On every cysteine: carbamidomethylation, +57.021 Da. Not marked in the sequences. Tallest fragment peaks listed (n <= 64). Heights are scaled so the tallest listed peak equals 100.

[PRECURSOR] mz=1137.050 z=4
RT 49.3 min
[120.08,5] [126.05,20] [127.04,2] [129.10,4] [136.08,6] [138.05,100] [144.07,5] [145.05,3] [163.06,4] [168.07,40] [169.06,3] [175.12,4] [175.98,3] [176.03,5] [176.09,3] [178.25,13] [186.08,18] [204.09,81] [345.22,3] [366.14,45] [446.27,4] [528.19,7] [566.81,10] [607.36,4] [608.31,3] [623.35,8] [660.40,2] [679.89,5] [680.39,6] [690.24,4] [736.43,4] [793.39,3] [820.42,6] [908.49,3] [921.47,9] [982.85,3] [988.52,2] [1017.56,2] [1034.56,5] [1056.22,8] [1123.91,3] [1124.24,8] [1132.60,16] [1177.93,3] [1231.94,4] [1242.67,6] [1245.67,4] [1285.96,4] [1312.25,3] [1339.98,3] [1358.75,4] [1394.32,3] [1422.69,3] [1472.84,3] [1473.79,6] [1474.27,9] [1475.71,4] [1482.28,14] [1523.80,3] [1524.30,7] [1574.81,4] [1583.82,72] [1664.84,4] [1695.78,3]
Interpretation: LSLHRPALEDLLLGSEAN[Glycan:HexNAc3Hex6]LTCTLTGLR, strong
Mods: an N-glycan of composition HexNAc3Hex6 on N18 | Intensity explained: 77% | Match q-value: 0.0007 | Precursor neutral mass: 4544.171 Da | Stretches of unproven order: L1-R5, P6-D10, G14-A17, T22-L23, G25-L26
Identified fragments:
[120.08,5][?] [126.05,20][?] [127.04,2][?] [129.10,4][?] [136.08,6][?] [138.05,100][HexNAc fragment] [144.07,5][HexNAc fragment] [145.05,3][?] [163.06,4][?] [168.07,40][HexNAc-2H2O] [169.06,3][?] [175.12,4][y1] [175.98,3][?] [176.03,5][?] [176.09,3][?] [178.25,13][?] [186.08,18][HexNAc-H2O] [204.09,81][HexNAc] [345.22,3][y3] [366.14,45][HexHexNAc] [446.27,4][y4] [528.19,7][Hex2HexNAc] [566.81,10][b10^2] [607.36,4][b5] [608.31,3][?] [623.35,8][b11^2] [660.40,2][y6] [679.89,5][b12^2] [680.39,6][b12^2 isotope] [690.24,4][?] [736.43,4][b13^2] [793.39,3][?] [820.42,6][y7] [908.49,3][b17^2] [921.47,9][y8] [982.85,3][?] [988.52,2][Y0^3] [1017.56,2][?] [1034.56,5][y9] [1056.22,8][Y1^3] [1123.91,3][Y2^3] [1124.24,8][Y2^3 isotope] [1132.60,16][b10] [1177.93,3][Y3^3] [1231.94,4][Y4^3] [1242.67,6][?] [1245.67,4][?] [1285.96,4][Y5^3] [1312.25,3][?] [1339.98,3][?] [1358.75,4][?] [1394.32,3][?] [1422.69,3][?] [1472.84,3][?] [1473.79,6][?] [1474.27,9][?] [1475.71,4][y14-17] [1482.28,14][Y0^2] [1523.80,3][?] [1524.30,7][?] [1574.81,4][?] [1583.82,72][Y1^2] [1664.84,4][?] [1695.78,3][?]

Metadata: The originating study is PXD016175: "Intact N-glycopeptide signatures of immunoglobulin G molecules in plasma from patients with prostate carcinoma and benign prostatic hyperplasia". Conditions of this sample: organism: Homo sapiens; material: blood plasma, purified IgG; clinical group: benign prostatic hyperplasia; extract: HILIC N-glycopeptide enrichment. Proteolysis was carried out with trypsin. The fragmentation method was HCD, and the measurements were made on Orbitrap Fusion Lumos.